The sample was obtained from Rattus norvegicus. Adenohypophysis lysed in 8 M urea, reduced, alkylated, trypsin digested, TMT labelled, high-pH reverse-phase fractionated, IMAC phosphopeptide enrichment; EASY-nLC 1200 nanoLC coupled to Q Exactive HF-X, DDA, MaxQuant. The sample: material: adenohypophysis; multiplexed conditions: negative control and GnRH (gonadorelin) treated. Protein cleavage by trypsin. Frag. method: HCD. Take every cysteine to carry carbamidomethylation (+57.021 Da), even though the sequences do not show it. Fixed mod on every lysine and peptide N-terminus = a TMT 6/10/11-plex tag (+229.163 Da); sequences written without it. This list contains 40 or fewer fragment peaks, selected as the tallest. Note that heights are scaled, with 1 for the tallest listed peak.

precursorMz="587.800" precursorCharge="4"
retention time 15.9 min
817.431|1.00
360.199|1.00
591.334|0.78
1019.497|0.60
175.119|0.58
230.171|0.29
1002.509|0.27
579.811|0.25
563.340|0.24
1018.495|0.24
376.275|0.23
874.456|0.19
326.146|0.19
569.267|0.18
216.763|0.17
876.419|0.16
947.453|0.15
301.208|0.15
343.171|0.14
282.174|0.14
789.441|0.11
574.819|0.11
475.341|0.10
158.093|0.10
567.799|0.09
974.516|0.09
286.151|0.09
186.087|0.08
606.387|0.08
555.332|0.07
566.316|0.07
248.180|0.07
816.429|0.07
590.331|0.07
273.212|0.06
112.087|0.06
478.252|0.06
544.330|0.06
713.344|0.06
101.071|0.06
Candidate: HRPTDHSYSDSTEMVK (prob. 0.90)
Modified residues: only the fixed ones | Molecular formula: C94[13C]8H160N26[15N]2O33S | Monoisotopic mass: 2347.1632 Da | Intensity explained: 10% | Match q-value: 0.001
Fragment assignments:
  376.275 y_1
  475.341 y_2
  606.387 y_3
  713.344 b_10(2+)
  478.252 b_6-H2O(2+)
  112.087 Imm-R-NH3
  230.171 cleaved tag